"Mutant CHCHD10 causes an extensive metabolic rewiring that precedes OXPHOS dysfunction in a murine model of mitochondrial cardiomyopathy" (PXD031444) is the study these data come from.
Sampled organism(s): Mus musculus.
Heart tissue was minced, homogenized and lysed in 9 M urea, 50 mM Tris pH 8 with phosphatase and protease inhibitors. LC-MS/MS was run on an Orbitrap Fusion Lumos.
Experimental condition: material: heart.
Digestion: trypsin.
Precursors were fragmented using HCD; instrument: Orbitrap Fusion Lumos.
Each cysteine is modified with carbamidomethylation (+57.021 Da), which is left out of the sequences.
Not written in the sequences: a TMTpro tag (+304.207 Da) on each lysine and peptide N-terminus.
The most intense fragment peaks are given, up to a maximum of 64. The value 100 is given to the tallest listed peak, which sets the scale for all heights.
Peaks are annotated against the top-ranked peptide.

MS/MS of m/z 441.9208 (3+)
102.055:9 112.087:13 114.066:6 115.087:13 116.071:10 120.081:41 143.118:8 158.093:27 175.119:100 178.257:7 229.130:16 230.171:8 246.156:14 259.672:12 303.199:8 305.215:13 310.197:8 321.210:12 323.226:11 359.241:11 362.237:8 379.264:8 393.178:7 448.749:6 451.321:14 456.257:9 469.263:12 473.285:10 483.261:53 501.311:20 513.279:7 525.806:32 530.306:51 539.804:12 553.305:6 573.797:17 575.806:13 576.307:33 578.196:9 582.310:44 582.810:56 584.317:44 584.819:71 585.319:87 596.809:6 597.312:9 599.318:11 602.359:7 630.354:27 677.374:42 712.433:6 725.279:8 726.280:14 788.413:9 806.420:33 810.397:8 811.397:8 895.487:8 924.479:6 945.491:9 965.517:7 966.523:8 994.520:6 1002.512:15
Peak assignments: 175.119 = y1; 483.261 = b6^2; 530.306 = y5; 677.374 = y6; 120.081 = imm(F); 806.420 = y7; 158.093 = y1-NH3; 630.354 = b3-NH3; 501.311 = b2-NH3; 229.130 = y2-NH3; 246.156 = y2; 112.087 = imm(R-NH3); 305.215 = tag ion; 259.672 = b2^2; 539.804 = b7^2; 359.241 = y3; 473.285 = y4; 456.257 = y4-NH3; 788.413 = y7-H2O; 102.055 = imm(E); 945.491 = y8-NH3; 362.237 = b1; 966.523 = b6 isotope; 513.279 = y5-NH3; 965.517 = b6
First choice: GREFGNLAR
Probability correct: 99%
Next best: -
PTMs: only the fixed ones | Molecular formula: C51[13C]7H95N17[15N]2O16 | Matched intensity: 46% | Bonds covered: 8 of 8 | Measured neutral mass: 1322.741 Da | Order not shown by the fragments: none